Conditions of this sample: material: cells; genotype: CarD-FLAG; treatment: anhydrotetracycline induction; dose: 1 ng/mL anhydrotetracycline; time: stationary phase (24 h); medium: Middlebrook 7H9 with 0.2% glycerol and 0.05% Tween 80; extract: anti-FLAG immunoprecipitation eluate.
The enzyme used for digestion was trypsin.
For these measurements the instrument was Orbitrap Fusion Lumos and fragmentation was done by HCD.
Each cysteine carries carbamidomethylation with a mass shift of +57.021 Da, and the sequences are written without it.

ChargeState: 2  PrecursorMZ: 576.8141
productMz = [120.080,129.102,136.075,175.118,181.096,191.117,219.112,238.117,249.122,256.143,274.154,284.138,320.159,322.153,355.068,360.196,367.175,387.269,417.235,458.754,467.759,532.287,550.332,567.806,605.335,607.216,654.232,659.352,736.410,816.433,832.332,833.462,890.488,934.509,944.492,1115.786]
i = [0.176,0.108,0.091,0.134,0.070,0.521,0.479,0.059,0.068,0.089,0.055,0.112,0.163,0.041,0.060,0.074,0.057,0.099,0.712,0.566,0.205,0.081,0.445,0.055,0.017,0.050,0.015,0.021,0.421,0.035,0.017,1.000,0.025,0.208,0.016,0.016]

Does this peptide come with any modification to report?
Nope.

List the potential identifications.
AFTPWYLVR [0.99]

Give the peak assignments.
833.46 (y6); 417.24 (y6++); 458.75 (y7-H2O++); 191.12 (a2); 219.11 (b2); 550.33 (y4); 736.41 (y5); 934.51 (y7); 467.76 (y7++); 120.08 (Imm-F); 320.16 (b3); 175.12 (y1); 284.14 (internal PW); 387.27 (y3); 136.08 (Imm-Y); 256.14 (internal PW-CO); 532.29 (y8-H2O++); 360.20 (y5-NH3++); 249.12 (internal FT); 567.81 (precursor-H2O++); 816.43 (y6-NH3); 659.35 (internal PWYLV)

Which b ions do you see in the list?
b2 and b3.

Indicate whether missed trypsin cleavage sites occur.
It has none.

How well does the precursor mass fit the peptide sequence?
m/z (calc) = 576.8137; error = +0.8 ppm.

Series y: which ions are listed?
y1, y3, y4, y5, y6 and y7.